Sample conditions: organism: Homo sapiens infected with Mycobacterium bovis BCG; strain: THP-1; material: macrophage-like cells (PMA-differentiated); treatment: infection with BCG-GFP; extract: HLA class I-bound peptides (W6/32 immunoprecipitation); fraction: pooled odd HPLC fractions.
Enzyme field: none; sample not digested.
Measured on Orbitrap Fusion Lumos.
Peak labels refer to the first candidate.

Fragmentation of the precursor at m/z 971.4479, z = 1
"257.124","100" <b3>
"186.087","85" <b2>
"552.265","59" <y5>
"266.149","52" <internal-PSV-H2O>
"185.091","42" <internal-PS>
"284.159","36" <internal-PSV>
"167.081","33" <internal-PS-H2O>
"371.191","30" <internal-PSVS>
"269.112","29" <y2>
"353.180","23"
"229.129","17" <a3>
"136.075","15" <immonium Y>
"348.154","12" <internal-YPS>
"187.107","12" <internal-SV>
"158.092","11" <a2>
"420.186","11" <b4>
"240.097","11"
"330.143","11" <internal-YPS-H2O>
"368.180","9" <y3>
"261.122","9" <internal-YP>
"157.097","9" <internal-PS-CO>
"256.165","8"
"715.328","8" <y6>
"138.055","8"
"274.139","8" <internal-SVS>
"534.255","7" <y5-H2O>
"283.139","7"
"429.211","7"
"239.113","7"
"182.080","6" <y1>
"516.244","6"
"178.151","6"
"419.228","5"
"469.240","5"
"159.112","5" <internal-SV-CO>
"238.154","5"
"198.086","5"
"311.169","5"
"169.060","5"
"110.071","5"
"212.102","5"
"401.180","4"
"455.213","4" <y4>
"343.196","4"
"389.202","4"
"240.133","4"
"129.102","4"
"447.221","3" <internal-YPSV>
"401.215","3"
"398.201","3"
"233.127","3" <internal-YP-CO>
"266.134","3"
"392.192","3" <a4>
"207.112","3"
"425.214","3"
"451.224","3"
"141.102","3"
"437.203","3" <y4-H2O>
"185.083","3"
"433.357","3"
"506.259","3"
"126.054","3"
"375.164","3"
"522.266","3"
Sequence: NAAYPSVSY [confident]
Modifications: none
Formula: C44H62N10O15
Calculated mass: 970.4396 Da
Precursor error: +1.0 ppm
Intensity explained: 78%
Cleavages seen: 7 of 8
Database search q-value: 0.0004
Protein: Protein transport protein Sec24B (SEC24B, O95487)
Order not shown by the fragments: N1-A2